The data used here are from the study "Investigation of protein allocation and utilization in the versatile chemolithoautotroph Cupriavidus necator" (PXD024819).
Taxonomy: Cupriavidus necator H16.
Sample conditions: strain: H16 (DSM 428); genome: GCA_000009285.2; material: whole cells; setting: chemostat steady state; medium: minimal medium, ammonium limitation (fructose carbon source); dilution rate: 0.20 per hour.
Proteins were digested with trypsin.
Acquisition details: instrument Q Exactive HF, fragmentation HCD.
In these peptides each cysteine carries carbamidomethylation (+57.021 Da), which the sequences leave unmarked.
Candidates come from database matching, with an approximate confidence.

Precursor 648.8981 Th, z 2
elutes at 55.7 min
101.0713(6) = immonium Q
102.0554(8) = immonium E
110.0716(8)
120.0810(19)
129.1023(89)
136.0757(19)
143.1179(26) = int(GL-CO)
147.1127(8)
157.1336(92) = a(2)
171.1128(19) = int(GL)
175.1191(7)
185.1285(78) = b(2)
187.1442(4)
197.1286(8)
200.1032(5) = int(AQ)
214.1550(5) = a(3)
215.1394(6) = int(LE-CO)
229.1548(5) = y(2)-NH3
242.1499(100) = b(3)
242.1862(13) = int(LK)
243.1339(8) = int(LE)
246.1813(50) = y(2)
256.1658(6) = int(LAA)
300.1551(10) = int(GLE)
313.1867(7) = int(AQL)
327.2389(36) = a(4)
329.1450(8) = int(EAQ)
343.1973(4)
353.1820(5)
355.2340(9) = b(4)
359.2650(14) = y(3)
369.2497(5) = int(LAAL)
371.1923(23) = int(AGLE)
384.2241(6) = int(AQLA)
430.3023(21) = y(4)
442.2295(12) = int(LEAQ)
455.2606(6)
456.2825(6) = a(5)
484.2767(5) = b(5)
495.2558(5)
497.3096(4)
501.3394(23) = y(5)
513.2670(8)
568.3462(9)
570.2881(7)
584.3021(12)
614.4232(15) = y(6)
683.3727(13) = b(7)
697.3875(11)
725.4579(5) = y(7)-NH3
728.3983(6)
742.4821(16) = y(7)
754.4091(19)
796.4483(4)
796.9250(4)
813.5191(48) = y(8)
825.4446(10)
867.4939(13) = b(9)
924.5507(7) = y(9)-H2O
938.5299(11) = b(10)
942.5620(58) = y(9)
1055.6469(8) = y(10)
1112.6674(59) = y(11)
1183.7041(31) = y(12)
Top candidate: IAGLEAQLAALKV (99%)
Mods: none
Chemical formula: C59H105N15O17
Monoisotopic mass: 1295.7813 Da
Matched intensity: 76%
From protein: Hydrogenase maturation factor HypB (hypB2, Q7WXM8)
Species: Cupriavidus necator
Neutral mass: 1295.782 Da